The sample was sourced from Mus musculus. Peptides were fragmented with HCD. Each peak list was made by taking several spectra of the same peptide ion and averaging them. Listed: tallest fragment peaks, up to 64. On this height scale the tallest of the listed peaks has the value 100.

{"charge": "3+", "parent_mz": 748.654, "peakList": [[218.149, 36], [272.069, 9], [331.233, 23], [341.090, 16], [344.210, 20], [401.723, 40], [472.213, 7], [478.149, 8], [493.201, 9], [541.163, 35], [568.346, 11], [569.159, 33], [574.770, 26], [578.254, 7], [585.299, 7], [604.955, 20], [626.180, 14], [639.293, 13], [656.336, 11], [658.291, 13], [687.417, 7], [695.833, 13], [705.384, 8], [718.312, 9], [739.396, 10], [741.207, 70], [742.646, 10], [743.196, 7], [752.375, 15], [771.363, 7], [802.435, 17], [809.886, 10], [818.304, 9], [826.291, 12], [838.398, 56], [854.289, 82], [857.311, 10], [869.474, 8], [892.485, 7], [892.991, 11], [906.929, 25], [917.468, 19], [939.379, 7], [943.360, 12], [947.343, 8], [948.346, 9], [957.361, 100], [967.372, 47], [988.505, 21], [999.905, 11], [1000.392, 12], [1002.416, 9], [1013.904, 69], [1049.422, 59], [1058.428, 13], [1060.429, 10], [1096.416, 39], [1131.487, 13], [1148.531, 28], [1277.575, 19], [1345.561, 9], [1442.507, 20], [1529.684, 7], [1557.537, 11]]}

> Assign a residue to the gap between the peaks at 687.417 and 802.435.
The difference is 115.018, which corresponds to aspartate (D), residue mass 115.027.

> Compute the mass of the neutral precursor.
Computed: 2242.940 Da. Method: (m/z − 1.00728) × 3.

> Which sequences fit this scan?
E[Glu->pyro-Glu]C[Carbamidomethyl]C[Carbamidomethyl]HGDLLEC[Carbamidomethyl]ADDRAELAK 99%

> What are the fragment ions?
y2 218.149 | y3 331.233 | y6 687.417 | y6 2+ 344.210 | y7 802.435 | y7 2+ 401.723 | y8 917.468 | y9 988.505 | y10 1148.531 | y10 2+ 574.770 | y11 1277.575 | y11 2+ 639.293 | y12 2+ 695.833 | y13 2+ 752.375 | y14 2+ 809.886 | y15 2+ 838.398 | y16 2+ 906.929 | y16 3+ 604.955 | y17 3+ 658.291 | b2 272.069 | b4 569.159 | b5 626.180 | b6 741.207 | b7 854.289 | b8 967.372 | b9 1096.416 | b12 1442.507 | b13 1557.537 | b16 2+ 957.361 | b17 2+ 1013.904 | b18 2+ 1049.422 | a4 541.163 | a7 826.291 | a8 939.379 | precursor-H2O 3+ 742.646 | internal-DRAE 472.213